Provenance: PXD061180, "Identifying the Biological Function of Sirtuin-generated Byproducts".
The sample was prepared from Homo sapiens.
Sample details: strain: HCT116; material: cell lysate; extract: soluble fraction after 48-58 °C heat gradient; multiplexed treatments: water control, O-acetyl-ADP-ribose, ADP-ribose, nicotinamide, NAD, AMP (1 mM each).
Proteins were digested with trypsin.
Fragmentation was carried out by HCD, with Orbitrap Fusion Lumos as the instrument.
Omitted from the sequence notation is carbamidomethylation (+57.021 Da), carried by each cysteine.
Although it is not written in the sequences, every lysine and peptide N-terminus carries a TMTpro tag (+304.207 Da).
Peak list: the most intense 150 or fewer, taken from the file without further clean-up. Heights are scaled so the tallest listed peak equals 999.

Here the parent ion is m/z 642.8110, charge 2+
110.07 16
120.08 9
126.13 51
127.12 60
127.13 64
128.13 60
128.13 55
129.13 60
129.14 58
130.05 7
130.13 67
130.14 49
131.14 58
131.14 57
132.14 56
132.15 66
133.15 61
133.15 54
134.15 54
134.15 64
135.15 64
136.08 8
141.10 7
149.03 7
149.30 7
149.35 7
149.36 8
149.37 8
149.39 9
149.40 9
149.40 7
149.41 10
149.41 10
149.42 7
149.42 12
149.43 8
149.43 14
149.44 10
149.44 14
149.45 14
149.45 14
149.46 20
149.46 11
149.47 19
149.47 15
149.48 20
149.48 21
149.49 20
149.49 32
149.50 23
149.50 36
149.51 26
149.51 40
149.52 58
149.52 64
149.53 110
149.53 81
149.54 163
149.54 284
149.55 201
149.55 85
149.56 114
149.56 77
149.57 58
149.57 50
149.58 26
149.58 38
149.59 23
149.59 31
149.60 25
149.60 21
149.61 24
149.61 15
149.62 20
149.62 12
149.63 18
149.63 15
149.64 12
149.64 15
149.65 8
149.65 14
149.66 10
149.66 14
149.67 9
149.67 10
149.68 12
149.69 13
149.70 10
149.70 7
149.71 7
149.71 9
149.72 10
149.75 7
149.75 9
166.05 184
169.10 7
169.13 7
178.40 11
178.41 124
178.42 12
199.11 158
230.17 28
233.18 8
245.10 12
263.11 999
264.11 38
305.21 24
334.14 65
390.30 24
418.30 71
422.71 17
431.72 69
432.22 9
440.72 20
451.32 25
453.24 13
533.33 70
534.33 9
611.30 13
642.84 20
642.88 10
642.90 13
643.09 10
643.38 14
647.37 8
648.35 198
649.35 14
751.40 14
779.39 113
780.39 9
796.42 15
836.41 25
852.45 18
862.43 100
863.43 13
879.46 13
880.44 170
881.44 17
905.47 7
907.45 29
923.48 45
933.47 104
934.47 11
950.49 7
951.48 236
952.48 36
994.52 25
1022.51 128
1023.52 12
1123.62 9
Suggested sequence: IDDMTAAPM(+15.99) [99%]
Intensity explained: 59%
Bond coverage: 8 of 8
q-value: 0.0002
Protein match: Replication protein A 32 kDa subunit (RPA2, P15927)
Location: 94-102
Observed mass: 1283.607 Da
Cleavage: one end was not made by the enzyme
Order not shown by the fragments: none
Fragment ions: 126.13 tag reporter; 127.12 tag reporter; 127.13 tag reporter; 128.13 tag reporter; 128.13 tag reporter; 129.13 tag reporter; 129.14 tag reporter; 130.13 tag reporter; 130.14 tag reporter; 131.14 tag reporter; 131.14 tag reporter; 132.14 tag reporter; 132.15 tag reporter; 133.15 tag reporter; 133.15 tag reporter; 134.15 tag reporter; 134.15 tag reporter; 135.15 tag reporter; 141.10 internal-AP-CO; 166.05 y1; 169.10 internal-AP; 199.11 y2-CH4SO; 245.10 y2-H2O; 263.11 y2; 264.11 y2+i; 305.21 tag ion; 334.14 y3; 390.30 a1; 418.30 b1; 533.33 b2; 534.33 b2+i; 648.35 b3; 649.35 b3+i; 751.40 a4; 779.39 b4; 780.39 b4+i; 852.45 a5; 862.43 b5-H2O; 863.43 b5-H2O+i; 880.44 b5; 881.44 b5+i; 923.48 a6; 933.47 b6-H2O; 934.47 b6-H2O+i; 951.48 b6; 952.48 b6+i; 994.52 a7; 1022.51 b7; 1023.52 b7+i